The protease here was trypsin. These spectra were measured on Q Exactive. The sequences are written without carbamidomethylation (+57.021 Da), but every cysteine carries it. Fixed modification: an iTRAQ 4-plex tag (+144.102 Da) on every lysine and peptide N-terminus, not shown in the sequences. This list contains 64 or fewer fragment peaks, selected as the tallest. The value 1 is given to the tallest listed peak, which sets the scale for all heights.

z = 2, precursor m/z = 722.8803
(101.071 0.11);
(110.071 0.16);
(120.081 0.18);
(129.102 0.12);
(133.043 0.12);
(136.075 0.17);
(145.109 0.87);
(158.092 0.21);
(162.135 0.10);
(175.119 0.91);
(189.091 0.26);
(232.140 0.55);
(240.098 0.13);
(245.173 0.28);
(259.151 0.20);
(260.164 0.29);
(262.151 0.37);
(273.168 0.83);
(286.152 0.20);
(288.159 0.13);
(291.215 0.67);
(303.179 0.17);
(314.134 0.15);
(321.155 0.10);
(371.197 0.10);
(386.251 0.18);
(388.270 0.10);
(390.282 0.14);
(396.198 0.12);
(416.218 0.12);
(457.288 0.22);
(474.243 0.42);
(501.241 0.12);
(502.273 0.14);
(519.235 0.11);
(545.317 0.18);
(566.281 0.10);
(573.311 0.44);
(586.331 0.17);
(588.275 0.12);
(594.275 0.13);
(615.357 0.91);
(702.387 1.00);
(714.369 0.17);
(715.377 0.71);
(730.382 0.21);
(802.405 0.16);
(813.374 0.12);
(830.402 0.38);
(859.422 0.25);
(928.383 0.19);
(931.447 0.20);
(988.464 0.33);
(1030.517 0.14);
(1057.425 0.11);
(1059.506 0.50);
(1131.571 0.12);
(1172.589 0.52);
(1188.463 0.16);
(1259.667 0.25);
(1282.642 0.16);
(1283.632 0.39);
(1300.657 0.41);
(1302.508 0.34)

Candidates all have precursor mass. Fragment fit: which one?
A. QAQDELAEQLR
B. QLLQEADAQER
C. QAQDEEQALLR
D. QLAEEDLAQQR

D = QLAEEDLAQQR.

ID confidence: 99%
Ions assigned: 615.36 [y5]; 175.12 [y1]; 145.11 [tag ion]; 273.17 [b1]; 715.38 [b5]; 1172.59 [y10]; 1059.51 [y9]; 830.40 [b6]; 988.46 [y8]; 245.17 [a1]; 859.42 [y7]; 457.29 [b3]; 730.38 [y6]; 158.09 [y1-NH3]; 286.15 [y2-NH3]; 386.25 [b2]; 714.37 [p-NH3^2]; 586.33 [b4]; 303.18 [y2]; 802.41 [a6]; 502.27 [y4]; 813.37 [b6-NH3]; 101.07 [Imm-Q]